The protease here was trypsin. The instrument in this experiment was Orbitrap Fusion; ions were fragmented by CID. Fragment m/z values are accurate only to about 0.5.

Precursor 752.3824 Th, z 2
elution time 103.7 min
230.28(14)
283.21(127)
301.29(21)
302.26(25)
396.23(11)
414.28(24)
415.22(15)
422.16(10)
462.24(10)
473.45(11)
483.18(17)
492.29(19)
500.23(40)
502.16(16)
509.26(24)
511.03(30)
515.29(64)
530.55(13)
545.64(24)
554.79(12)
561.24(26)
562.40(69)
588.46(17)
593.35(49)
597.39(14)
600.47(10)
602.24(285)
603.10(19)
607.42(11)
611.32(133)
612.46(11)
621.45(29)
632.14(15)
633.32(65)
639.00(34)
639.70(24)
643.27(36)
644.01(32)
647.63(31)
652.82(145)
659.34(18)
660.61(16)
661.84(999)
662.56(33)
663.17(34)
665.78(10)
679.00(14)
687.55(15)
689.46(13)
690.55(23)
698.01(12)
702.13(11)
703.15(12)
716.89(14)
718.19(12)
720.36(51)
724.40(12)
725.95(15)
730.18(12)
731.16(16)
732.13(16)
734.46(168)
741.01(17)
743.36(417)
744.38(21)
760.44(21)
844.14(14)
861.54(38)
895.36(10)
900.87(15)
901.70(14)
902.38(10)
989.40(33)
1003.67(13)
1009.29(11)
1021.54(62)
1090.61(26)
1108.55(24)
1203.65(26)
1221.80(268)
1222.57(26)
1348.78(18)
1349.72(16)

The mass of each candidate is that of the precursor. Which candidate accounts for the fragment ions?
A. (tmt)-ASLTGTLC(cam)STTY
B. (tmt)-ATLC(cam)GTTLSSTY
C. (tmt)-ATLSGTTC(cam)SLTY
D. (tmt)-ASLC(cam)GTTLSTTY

Option C: (tmt)-ATLSGTTC(cam)SLTY. b and y ions matched in the spectrum: 10 for A, 7 for B, 17 for C and 7 for D.

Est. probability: 99%
Fragment matches: [(283.21, "y2"), (301.29, "b1"), (515.29, "b3"), (602.24, "b4"), (603.10, "b4 iso1"), (643.27, "y5"), (743.36, "parent-H2O++"), (760.44, "b6"), (861.54, "b7"), (989.40, "y9"), (1021.54, "b8"), (1090.61, "b9-H2O"), (1108.55, "b9"), (1221.80, "b10")]